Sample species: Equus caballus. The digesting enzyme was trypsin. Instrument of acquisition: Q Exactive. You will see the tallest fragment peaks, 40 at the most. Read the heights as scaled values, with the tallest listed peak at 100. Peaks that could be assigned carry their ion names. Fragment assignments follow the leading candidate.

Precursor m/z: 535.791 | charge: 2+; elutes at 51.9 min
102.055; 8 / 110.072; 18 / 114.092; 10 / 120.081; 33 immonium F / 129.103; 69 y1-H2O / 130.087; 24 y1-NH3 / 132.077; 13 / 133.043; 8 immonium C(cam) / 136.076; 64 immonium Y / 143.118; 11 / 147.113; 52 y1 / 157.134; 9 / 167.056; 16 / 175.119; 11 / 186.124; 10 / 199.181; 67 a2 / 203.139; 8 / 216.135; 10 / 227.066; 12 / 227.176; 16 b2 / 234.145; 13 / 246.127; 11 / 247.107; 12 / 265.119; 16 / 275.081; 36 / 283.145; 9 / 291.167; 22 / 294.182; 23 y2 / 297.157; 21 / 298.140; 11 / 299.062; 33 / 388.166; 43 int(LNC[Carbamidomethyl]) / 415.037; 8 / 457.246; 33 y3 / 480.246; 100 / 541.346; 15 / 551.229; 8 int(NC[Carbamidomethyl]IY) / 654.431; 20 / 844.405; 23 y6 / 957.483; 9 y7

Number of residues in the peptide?
8 residues long.

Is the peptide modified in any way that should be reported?
Yes, the peptide is modified: carbamidomethylation on C4.

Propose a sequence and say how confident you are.
ILNC[Carbamidomethyl]IYFK (confidence 0.99)

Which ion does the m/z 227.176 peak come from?
m/z 227.176 represents b2, namely the first 2 residues (IL), charge 1+.